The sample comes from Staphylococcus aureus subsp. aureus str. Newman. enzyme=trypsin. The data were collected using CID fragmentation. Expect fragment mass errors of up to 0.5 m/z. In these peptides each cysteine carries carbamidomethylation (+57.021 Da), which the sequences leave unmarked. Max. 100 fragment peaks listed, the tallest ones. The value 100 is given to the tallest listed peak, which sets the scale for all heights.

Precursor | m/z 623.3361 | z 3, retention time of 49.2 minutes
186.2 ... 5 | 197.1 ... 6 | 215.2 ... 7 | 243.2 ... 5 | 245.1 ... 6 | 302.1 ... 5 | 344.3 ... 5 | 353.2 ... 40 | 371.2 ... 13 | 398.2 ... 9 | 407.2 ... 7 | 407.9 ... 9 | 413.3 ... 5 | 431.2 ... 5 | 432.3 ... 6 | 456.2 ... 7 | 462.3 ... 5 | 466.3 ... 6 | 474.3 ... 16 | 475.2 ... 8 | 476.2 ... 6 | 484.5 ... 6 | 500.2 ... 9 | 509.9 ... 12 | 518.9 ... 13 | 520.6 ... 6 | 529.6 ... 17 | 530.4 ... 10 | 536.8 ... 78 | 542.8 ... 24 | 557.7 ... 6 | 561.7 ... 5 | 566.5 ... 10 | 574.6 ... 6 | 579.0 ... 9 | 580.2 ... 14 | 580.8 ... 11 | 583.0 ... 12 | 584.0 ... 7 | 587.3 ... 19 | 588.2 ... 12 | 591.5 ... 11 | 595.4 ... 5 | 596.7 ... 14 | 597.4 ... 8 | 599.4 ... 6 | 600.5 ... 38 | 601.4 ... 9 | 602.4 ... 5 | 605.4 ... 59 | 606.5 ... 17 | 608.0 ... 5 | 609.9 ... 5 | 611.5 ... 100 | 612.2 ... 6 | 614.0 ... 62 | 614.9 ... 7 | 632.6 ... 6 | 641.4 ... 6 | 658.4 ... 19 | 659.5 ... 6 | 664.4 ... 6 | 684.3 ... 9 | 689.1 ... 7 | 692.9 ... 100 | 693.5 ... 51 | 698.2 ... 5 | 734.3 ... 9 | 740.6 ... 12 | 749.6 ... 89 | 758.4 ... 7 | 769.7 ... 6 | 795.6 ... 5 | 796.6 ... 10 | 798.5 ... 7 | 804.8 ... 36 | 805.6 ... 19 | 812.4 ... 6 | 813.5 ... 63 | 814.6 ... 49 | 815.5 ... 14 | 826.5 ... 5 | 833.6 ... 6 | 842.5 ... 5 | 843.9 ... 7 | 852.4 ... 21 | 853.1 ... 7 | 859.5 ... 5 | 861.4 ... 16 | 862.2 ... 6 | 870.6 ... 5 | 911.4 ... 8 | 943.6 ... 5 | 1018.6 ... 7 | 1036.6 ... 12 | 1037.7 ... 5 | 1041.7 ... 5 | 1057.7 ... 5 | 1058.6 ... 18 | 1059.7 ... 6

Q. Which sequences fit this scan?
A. EIQIGKYPSGHALPTEK
Probability: 0.99

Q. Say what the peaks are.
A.
692.9: y13++
749.6: y14++
813.5: y15++
353.2: b3-H2O
600.5: y11++
542.8: y15+++
852.4: y8
587.3: y5
658.4: y6
474.3: y4
518.9: y10++
371.2: b3
1036.6: y10
740.6: y14-H2O++
509.9: y10-H2O++
591.5: y11-H2O++
215.2: a2
659.5: y6 iso1
664.4: y12++
466.3: b4-H2O
1037.7: y10 iso1
243.2: b2

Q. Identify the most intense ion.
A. m/z 692.9 = y13++; the last 13 residues (GKYPSGHALPTEK), charge 2+.